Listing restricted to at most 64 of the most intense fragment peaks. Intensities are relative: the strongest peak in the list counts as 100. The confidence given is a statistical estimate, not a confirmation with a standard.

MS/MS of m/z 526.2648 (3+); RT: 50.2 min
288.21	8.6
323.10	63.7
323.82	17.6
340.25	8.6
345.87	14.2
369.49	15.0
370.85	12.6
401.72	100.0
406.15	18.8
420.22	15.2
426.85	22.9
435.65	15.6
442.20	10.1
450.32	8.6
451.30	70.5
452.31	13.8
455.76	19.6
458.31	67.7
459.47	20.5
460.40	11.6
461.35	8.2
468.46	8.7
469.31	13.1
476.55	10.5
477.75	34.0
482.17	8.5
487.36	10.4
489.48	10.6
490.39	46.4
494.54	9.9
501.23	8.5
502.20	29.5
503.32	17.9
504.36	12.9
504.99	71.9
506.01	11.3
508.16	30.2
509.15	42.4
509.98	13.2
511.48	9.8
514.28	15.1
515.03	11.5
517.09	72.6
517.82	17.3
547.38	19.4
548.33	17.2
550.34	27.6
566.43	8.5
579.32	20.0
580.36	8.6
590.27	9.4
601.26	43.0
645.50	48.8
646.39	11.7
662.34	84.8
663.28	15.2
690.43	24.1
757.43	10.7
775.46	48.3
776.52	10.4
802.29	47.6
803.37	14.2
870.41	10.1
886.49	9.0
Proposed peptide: (+304.21)-DLELPDMHM(+15.99)R
Conf.: 0.70
Not ruled out: (+304.21)-DLELPDM(+15.99)HMR [0.20]
The site of the modification is ambiguous.
From protein: Polyhomeotic-like protein 2 (PHC2, Q8IXK0); Protein positions: 768-777; Observed mass: 1575.773 Da
Ion assignments (best match): 401.72 [y6^2+]; 420.22 [b1]; 458.31 [y7^2+]; 494.54 [b6^2+]; 579.32 [y9^2+]; 590.27 [y4]; 662.34 [b3]; 663.28 [b3 isotope]; 757.43 [b4-18]; 775.46 [b4]; 776.52 [b4 isotope]; 802.29 [y6]; 803.37 [y6 isotope]

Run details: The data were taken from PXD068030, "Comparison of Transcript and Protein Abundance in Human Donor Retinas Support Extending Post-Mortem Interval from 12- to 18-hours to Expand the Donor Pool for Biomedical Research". Taxonomy: Homo sapiens. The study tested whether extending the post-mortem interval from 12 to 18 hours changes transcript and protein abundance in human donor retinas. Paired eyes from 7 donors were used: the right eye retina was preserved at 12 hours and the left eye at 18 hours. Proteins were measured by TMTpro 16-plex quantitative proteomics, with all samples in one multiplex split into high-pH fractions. Conditions of this sample: material: retina (macular punch inferior to fovea); mixed in multiplex: post-mortem interval 12 h and 18 h, 7 donors; fraction: high pH fraction 20% acetonitrile. Digestion protease: trypsin. Fragmentation by CID; spectra measured on Orbitrap Eclipse. Fragment masses are of low resolution, good to about 0.5 m/z.